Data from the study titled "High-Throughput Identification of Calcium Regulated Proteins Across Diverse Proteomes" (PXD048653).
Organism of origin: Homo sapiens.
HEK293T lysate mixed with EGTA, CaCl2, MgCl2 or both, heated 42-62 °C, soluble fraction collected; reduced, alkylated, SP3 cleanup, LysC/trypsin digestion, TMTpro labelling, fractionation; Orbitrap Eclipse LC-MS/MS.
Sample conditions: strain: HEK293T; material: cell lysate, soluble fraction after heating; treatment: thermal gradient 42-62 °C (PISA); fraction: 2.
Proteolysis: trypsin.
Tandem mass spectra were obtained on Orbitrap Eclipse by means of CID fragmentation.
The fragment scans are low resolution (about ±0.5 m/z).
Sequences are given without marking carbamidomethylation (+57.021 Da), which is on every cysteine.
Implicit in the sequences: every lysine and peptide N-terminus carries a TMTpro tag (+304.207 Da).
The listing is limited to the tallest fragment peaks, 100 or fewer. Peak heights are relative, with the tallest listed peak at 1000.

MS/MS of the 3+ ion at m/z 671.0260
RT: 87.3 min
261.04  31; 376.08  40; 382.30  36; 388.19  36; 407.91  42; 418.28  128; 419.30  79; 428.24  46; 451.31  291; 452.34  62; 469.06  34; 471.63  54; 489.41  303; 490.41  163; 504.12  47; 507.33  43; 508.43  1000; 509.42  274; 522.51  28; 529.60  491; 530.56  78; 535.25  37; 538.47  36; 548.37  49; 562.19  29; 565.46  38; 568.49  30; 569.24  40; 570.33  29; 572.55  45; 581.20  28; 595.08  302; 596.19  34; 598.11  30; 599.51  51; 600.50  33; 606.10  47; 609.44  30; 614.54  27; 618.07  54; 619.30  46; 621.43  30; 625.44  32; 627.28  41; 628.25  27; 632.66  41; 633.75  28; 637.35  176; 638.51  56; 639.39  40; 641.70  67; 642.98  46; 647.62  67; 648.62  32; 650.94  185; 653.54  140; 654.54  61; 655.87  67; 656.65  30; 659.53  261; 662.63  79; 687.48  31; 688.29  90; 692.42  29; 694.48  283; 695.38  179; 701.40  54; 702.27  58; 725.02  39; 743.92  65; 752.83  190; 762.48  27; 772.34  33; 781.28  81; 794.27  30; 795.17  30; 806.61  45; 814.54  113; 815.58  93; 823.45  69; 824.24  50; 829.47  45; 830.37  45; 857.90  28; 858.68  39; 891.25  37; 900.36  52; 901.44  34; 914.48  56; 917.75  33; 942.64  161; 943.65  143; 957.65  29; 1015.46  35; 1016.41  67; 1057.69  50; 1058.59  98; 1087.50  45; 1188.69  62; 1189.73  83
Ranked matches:
#1 LAPDLQDMEGEGK	near certain
PTMs: only the fixed ones | Elemental formula: C74[13C]14H145N17[15N]4O29S | Mass error: -1.3 ppm | Cleavages seen: 11 of 12 | From protein: Tetratricopeptide repeat protein 28 (TTC28, Q96AY4)
Peaks accounted for:
418.28  b1
451.31  y1
452.34  y1 iso1
489.41  b2
508.43  y2
509.42  y2 iso1
529.60  b7^2
595.08  b8^2
637.35  y3
638.51  y3 iso1
655.87  y9^2
659.53  b9^2
688.29  b10^2
694.48  y4
701.40  b4
752.83  b11^2 or y11-18^2
781.28  b12^2
814.54  b5
823.45  y5
942.64  b6
1057.69  b7
1188.69  b8